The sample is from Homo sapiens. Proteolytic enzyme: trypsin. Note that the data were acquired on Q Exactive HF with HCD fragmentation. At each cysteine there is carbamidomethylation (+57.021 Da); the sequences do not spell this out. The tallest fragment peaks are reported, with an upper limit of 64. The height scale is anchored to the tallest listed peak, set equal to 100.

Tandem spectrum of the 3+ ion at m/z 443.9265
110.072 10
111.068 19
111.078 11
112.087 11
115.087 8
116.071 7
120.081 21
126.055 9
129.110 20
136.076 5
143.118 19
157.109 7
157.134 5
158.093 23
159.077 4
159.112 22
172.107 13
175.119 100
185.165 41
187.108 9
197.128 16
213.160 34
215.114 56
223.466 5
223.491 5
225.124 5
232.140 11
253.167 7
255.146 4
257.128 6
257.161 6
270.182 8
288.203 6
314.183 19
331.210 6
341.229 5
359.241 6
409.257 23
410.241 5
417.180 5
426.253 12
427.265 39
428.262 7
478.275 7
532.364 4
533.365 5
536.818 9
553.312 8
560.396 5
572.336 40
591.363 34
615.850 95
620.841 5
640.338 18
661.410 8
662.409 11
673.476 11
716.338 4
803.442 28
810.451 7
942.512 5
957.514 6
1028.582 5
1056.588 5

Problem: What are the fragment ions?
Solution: 175.119 y1; 615.850 y11++; 572.336 y10++; 591.363 y5; 803.442 y7; 158.093 y1-NH3; 159.112 a2; 120.081 F immonium; 112.087 R-NH3 immonium; 187.108 b2; 536.818 y9++; 478.275 y4; 157.109 y1-H2O; 428.262 int SALR; 257.161 y2-NH3; 341.229 int ALR; 1056.588 b10; 942.512 y8-NH3; 159.077 int SA

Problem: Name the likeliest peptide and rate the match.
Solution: VSALRPDLGFVR [99%]

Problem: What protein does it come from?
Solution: Plasmolipin (PLLP, Q9Y342), residues 23 to 34.